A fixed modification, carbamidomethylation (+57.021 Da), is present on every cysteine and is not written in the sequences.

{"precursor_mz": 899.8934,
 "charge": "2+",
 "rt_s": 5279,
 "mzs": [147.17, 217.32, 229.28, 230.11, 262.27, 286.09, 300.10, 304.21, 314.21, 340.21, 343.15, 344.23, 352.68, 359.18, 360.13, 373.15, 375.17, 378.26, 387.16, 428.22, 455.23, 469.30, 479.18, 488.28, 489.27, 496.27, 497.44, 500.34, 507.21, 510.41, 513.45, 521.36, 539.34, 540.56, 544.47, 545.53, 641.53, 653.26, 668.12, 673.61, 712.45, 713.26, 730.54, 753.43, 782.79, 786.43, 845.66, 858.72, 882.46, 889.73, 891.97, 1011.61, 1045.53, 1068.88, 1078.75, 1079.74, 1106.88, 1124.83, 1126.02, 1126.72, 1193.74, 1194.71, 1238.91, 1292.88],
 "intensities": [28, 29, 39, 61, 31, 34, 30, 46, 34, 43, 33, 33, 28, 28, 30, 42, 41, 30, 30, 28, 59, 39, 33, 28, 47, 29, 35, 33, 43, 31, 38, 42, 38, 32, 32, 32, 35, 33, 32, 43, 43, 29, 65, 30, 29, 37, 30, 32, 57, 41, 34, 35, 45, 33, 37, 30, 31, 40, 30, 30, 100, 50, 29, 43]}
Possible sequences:
1) M[Oxidation]DDEVDELYEQIQR (fairly confident)
Error: -0.3 ppm; Bonds covered: 6 of 13; Protein's organism: Deinococcus radiodurans; Measured neutral mass: 1797.772 Da; Residues whose order the peaks leave open: M1-D3, E7-Y9, Q11-R14
Fragment assignments:
mz,ion
360.13,b(3)-H2O
378.26,b(3)
489.27,b(4)-H2O
507.21,b(4)
544.47,y(4)
673.61,y(5)
1078.75,y(8)
1079.74,y(8) iso1
1126.72,b(9)
1193.74,y(9)
1194.71,y(9) iso1
1292.88,y(10)

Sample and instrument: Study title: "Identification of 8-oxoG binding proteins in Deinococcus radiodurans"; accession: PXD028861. Organism of origin: Deinococcus radiodurans R1 = ATCC 13939 = DSM 20539. Conditions of this sample: strain: R1 (ATCC 13939); material: whole-cell lysate; genotype: wild type; treatment: 8-oxoG-modified RNA bait; medium: TGY; time: harvested at OD600 0.8; extract: RNA affinity pull-down eluate. Proteins were subjected to digestion with trypsin. Ions fragmented via HCD. MS2 resolution: low (0.5 m/z tolerance).